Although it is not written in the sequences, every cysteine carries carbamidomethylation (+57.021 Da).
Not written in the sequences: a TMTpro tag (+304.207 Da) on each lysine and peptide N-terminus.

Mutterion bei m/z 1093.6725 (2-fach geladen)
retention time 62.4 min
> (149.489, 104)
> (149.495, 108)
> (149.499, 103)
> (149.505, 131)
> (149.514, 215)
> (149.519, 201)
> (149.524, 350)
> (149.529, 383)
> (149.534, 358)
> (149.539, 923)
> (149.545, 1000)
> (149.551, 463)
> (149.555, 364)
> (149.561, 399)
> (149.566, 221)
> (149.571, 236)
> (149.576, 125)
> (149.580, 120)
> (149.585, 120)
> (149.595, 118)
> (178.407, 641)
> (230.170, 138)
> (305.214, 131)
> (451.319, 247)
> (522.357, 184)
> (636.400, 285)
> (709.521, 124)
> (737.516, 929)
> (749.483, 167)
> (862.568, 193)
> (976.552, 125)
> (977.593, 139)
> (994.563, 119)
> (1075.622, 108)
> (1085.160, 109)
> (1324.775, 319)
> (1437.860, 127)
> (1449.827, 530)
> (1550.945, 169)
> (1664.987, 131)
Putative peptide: KPEFVDIINAK - very high
PTMs: only the fixed ones | Calculated monoisotopic mass: 2185.3292 Da | Cleavages seen: 7 of 10 | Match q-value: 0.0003 | Protein's organism: Homo sapiens | Residues the ladder does not order: P2-V5
Assignments: cleaved tag at 305.214, y1 at 451.319, y2 at 522.357, y3 at 636.400, a1 at 709.521, b1 at 737.516, y4 at 749.483, y5 at 862.568, y6 at 977.593, parent-NH3²⁺ at 1085.160, b6 at 1324.775, b7 at 1437.860, y10 at 1449.827, b8 at 1550.945, b9 at 1664.987

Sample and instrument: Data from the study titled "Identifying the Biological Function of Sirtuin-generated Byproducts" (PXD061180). Sample species: Homo sapiens. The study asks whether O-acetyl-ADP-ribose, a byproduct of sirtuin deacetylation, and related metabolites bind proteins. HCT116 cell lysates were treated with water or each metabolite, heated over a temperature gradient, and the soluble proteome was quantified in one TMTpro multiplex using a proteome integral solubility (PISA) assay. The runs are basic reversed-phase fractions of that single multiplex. Experimental condition: strain: HCT116; material: cell lysate; extract: soluble fraction after 48-58 °C heat gradient; multiplexed treatments: water control, O-acetyl-ADP-ribose, ADP-ribose, nicotinamide, NAD, AMP (1 mM each). Peptides were produced with trypsin as the protease. Note that the data were acquired on Orbitrap Fusion Lumos with HCD fragmentation.